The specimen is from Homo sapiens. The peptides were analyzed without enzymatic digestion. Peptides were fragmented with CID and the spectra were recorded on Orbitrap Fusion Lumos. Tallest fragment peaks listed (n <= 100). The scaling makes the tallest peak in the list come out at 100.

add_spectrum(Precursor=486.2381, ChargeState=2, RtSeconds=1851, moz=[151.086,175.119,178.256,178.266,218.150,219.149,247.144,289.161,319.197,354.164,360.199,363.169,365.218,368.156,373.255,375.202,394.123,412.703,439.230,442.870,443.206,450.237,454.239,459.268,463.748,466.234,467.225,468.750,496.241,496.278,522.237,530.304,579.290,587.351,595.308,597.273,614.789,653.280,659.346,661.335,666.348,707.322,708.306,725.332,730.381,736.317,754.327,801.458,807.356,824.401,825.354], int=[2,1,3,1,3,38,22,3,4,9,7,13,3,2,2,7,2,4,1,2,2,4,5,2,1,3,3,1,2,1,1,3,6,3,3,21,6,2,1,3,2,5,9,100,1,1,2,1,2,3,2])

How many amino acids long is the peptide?
8 residues long.

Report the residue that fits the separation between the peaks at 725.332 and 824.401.
The match is valine (V): gap 99.069, residue mass 99.068.

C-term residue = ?
It is lysine (K).

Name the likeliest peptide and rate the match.
FVQM(+15.99)MTAK 90%; alternatively FVQMM(+15.99)TAK 5%
The doubt is over which residue is modified.

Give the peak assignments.
218.15 y2
219.15 a2
247.14 b2
319.20 y3
354.16 y6-H2O++
363.17 y6++
375.20 b3
412.70 y7++
450.24 y4
454.24 p-CH4SO++
522.24 b4
597.27 y5
653.28 b5
661.34 y6-CH4SO
707.32 y6-H2O
708.31 y6-NH3
725.33 y6
736.32 b6-H2O
754.33 b6
807.36 b7-H2O
824.40 y7